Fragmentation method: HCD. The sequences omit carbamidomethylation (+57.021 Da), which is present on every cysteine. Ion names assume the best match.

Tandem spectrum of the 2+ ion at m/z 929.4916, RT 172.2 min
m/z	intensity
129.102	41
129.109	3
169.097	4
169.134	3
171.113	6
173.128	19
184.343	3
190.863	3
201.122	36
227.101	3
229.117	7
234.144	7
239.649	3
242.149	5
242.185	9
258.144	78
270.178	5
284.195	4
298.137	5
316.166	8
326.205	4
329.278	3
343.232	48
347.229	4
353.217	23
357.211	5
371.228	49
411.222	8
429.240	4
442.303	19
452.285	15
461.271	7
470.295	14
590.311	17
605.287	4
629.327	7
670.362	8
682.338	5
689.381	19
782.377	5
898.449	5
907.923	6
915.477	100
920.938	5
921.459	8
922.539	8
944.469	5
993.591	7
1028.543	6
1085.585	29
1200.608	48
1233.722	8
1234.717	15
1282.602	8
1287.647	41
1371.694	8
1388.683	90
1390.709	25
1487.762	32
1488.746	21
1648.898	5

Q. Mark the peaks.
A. 234.14 is y2 +SK, 347.23 is y3 +L, 461.27 is y4 +N, 590.31 is y5 +E, 689.38 is y6 +V, 915.48 is y8 +PE, 1028.54 is y9 +L, 1085.59 is y10 +G, 1200.61 is y11 +N[Deamidated], 1287.65 is y12 +S, 1388.68 is y13 +T, 1487.76 is y14 +V, 201.12 is b2 +SL, 258.14 is b3 +G, 371.23 is b4 +L, 470.30 is b5 +V, 129.10 is y1-18, 898.45 is y8-17, 353.22 is b4-18, 452.29 is b5-18, 173.13 is a2, 343.23 is a4, 442.30 is a5, 171.11 is internal-LG, 227.10 is internal-PE, 229.12 is internal-EV, 284.20 is internal-LGL, 682.34 is internal-PEVENL

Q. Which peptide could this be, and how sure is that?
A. SLGLVTSN[Deamidated]GLPEVENLSK (confidence 0.99)